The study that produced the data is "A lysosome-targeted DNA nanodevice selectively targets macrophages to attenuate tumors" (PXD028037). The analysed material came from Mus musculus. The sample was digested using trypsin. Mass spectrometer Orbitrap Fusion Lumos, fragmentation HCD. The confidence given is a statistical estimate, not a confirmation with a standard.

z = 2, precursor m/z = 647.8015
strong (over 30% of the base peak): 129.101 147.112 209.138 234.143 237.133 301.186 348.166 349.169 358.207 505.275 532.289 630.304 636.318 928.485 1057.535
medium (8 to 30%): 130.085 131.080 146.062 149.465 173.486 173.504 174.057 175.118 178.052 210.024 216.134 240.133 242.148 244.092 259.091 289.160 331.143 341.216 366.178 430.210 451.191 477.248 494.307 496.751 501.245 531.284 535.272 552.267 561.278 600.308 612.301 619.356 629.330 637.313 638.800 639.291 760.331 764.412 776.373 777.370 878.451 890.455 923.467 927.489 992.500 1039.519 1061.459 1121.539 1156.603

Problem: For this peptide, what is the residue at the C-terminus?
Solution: Lysine, K.

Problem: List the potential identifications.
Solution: [+42.0106]-MENNKTSVDSK, confident, 99%

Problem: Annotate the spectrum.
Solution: {"147.112": "y1", "234.143": "y2", "349.169": "y3", "535.272": "y5", "636.318": "y6", "764.412": "y7", "878.451": "y8", "992.500": "y9", "496.751": "y9++", "1121.539": "y10", "561.278": "y10++", "174.057": "b1", "760.331": "b6", "1061.459": "b9", "129.101": "y1-H2O", "130.085": "y1-NH3", "216.134": "y2-H2O", "552.267": "y10-H2O++", "146.062": "a1", "638.800": "precursor-H2O++", "639.291": "precursor-NH3++"}

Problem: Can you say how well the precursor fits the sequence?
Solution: m/z calculated: 647.8008. Resulting error: +1.1 ppm.

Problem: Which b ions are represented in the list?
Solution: b1, b6 and b9.

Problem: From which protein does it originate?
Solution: Caspase-3 (Casp3, P70677), residues 1 to 11.